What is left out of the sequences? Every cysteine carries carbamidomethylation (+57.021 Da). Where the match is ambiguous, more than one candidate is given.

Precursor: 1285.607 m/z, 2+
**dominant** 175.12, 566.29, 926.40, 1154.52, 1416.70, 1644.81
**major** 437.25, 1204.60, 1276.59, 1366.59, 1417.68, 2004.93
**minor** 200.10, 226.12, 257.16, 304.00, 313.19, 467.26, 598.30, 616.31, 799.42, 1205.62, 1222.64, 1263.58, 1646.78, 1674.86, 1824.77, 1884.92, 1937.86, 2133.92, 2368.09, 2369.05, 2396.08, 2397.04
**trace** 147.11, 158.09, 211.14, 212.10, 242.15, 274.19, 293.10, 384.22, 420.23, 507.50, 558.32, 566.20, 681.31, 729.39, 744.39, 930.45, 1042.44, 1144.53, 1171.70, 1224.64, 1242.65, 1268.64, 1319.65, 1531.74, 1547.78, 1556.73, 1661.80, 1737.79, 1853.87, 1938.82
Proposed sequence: AAGLATMISTMRPDIDNMDEYVR
Confidence: very high
Elemental formula: C107H176N30O37S3 | Calculated monoisotopic mass: 2569.1975 Da | Intensity explained: 78% | Protein: Splicing factor 3B subunit 1 (SF3B1, O75533) | Order not fixed by the main ion series: A1-G3, T6-M7, S9-R12, P13-D14, I15-D16, N17-M18
Interpreted peaks:
* 158.09 = y1-NH3+
* 175.12 = y1+
* 200.10 = b3+
* 242.15 = int(AGL)
* 257.16 = y2-NH3+
* 274.19 = y2+
* 313.19 = b4+
* 384.22 = b5+
* 420.23 = y3-NH3+
* 437.25 = y3+
* 467.26 = b6-H2O+
* 566.29 = y4+
* 598.30 = b7-H2O+
* 616.31 = b7+
* 681.31 = y5+
* 729.39 = b8+
* 926.40 = y7+
* 1154.52 = y9+
* 1204.60 = b12+
* 1276.59 = precursor-H2O++
* 1366.59 = y11+
* 1416.70 = b14+
* 1644.81 = b16+
* 1824.77 = y15-NH3+
* 1937.86 = y16-NH3+
* 2004.93 = b19+
* 2368.09 = a22+
* 2396.08 = b22+

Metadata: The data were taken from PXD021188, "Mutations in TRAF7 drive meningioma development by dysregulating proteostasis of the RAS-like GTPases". The origin of the sample is Homo sapiens. Recorded for this sample: material: primary meningeal cells; extract: tryptic digest, total proteome. Enzyme used for proteolysis: trypsin. Acquisition was done on Q Exactive HF.